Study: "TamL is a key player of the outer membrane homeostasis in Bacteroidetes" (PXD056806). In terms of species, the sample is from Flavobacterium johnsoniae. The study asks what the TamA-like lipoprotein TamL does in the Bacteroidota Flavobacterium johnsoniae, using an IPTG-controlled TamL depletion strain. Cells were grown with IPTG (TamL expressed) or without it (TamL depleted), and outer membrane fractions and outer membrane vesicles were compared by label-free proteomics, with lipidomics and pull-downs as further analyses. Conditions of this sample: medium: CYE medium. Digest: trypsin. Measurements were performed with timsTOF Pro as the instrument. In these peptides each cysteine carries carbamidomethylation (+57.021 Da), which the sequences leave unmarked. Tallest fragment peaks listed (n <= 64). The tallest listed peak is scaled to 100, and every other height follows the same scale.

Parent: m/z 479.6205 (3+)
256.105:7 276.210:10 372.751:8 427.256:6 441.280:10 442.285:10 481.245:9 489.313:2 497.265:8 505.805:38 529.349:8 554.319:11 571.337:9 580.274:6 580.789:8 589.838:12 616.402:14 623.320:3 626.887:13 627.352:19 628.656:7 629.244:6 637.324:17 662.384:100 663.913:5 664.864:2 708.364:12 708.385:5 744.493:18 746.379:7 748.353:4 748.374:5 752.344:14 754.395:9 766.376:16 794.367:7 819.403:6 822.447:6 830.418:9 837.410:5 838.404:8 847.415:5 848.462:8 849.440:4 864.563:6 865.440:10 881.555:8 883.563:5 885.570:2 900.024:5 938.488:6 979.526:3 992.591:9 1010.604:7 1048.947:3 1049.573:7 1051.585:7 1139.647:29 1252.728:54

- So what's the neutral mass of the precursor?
  By the relation M = (m/z − 1.00728) × 3, M is 1435.840 Da.

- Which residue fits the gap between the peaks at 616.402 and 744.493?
  Gap of 128.091 observed, consistent with residue mass 128.095 for lysine (K).

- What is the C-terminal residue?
  Lysine [K].

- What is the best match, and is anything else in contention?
  IAIEEHKEVIKK (prob. 0.99)

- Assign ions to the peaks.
  372.751 → y(6)++
427.256 → b(4)
441.280 → y(7)++
505.805 → y(8)++
616.402 → y(5)
662.384 → y(11)++
744.493 → y(6)
881.555 → y(7)
992.591 → y(8)-H2O
1010.604 → y(8)
1049.573 → b(9)
1139.647 → y(9)
1252.728 → y(10)

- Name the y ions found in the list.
  y5, y6, y7, y8, y9, y10 and y11.